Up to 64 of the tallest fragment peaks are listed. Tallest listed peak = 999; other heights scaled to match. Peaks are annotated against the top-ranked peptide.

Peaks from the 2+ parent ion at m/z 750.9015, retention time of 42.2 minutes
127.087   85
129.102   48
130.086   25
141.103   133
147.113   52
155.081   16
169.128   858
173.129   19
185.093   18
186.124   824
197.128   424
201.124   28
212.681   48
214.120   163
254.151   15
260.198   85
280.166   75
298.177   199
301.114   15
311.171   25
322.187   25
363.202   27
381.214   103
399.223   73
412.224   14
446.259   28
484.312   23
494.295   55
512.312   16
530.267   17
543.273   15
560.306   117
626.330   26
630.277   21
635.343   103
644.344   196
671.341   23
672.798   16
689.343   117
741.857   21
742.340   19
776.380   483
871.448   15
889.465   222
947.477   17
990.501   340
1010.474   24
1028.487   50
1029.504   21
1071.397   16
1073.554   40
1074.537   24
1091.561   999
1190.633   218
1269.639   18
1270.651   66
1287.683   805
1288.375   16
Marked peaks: y1 = 147.113 | y2 = 260.198 | y4 = 446.259 | y5 = 560.306 | y6 = 689.343 | y7 = 776.380 | y8 = 889.465 | y10 = 1091.561 | y11 = 1190.633 | y12 = 1287.683 | y12++ = 644.344 | b2 = 214.120 | b3 = 311.171 | y1-H2O = 129.102 | y1-NH3 = 130.086 | y6-H2O = 671.341 | y8-H2O = 871.448 | y10-H2O = 1073.554 | y10-NH3 = 1074.537 | y12-NH3 = 1270.651 | y12-H2O++ = 635.343 | a2 = 186.124 | int VT-CO = 173.129 | int VP = 197.128 | int VT = 201.124 | int PVT-H2O = 280.166 | int PVT = 298.177 | int ENG = 301.114 | int PVTT = 399.223 | int PVTTL = 512.312
Peptide: NVPVTTLSENGELK [99%]
Modified residues: none; Calculated monoisotopic mass: 1499.7831 Da; Error: +3.5 ppm; Explained intensity: 73%; Bond coverage: 10 of 13; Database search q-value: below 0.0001; Source protein: 3-mercaptopyruvate sulfurtransferase (BruAb1_1060, Q57D76); Position in protein: 202-215; Observed mass: 1499.788 Da

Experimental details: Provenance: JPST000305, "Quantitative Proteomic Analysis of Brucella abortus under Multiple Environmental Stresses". The sample comes from Brucella abortus. Conditions of this sample: strain: 104-M; material: cells. The proteins had been digested by trypsin. Acquisition was done on Q Exactive.